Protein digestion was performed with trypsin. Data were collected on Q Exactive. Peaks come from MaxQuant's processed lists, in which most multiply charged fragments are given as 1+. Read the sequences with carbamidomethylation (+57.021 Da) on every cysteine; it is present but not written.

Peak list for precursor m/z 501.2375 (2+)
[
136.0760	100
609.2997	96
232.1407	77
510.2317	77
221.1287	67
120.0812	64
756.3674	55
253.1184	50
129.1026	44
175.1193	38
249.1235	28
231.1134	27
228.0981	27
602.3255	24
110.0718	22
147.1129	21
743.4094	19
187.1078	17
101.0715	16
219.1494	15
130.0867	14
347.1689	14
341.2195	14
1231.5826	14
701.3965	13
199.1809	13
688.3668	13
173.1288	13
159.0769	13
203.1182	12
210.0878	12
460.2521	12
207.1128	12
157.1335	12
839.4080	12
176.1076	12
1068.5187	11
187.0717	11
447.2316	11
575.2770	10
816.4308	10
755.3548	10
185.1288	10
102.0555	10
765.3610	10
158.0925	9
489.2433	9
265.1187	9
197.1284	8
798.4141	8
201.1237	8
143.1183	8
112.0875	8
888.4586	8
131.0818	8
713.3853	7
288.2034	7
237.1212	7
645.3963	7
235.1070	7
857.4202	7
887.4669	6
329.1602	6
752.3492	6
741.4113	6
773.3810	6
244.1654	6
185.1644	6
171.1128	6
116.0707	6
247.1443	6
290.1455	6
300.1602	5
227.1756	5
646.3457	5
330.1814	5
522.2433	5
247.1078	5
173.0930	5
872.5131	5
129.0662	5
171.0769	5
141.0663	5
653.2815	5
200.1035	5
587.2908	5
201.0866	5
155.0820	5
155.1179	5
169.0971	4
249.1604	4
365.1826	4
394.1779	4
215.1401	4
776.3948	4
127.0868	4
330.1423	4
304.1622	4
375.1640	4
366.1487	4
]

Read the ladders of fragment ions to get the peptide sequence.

The precursor at m/z 501.2375, charge 2+, has a neutral mass of 1000.460 Da.

y ions: C-terminus first, starting mass water plus a proton (19.018):
y1 175.1193: +156.1015 = R
y2 232.1407: +57.0214 = G
y3 347.1689: +115.0282 = D
y4 510.2317: +163.0628 = Y
y5 609.2997: +99.0680 = V
y6 756.3674: +147.0677 = F
y7 857.4202: +101.0528 = T
From the final y ion to the full peptide (MH+): 144.05 = a gap (could be G + S, in either order)

These singly charged ions give only part of the sequence: [144.05 Da]TFVYDGR.

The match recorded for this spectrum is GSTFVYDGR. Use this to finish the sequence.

GS weighs 144.053, for the gap of 144.05.
Whole peptide: calculated 1000.461 Da, measured 1000.460.

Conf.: near certain
What each peak is: y1 +R 175.1193 | y2 +G 232.1407 | y3 +D 347.1689 | y4 +Y 510.2317 | y5 +V 609.2997 | y6 +F 756.3674 | y7 +T 857.4202 | y1-NH3 158.0925 | y3-H2O 329.1602 | y3-NH3 330.1423 | y4-NH3++ 247.1078 | y7-H2O 839.4080 | b3-H2O 228.0981 | b4-H2O 375.1640 | R-NH3 immonium 112.0875 | F immonium 120.0812 | Y immonium 136.0760